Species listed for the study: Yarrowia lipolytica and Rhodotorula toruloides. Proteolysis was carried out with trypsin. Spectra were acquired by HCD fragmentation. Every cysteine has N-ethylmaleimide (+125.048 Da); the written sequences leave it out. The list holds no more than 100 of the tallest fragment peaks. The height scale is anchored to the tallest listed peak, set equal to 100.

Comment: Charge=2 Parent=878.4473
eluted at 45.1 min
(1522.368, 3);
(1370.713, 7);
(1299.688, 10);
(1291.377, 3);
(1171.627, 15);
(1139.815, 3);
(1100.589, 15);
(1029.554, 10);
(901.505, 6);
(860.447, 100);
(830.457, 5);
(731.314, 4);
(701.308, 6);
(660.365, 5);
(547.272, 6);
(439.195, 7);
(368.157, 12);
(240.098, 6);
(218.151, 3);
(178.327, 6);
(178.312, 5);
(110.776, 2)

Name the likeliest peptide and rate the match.
EQQAQAAQAAVLAEEAK (prob. 99%)

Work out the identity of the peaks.
218.15: y2 +AK; 547.27: y5 +AEE; 660.37: y6 +L; 830.46: y8 +AV; 901.51: y9 +A; 1029.55: y10 +Q; 1100.59: y11 +A; 1171.63: y12 +A; 1299.69: y13 +Q; 1370.71: y14 +A; 240.10: b2-H2O; 368.16: b3-H2O; 439.20: b4-H2O

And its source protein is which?
Proteophosphoglycan ppg4 (FGENESH: predicted gene_12.115, A0A0K3CKA1, Rhodotorula toruloides), residues 756 to 772.

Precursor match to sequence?
The theoretical value, m/z 878.4472, yields a relative error of +0.1 ppm.

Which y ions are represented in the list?
y2, y5, y6, y8, y9, y10, y11, y12, y13 and y14.

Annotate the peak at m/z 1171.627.
m/z 1171.627, ion y12, the last 12 residues (AAQAAVLAEEAK), charge 1+.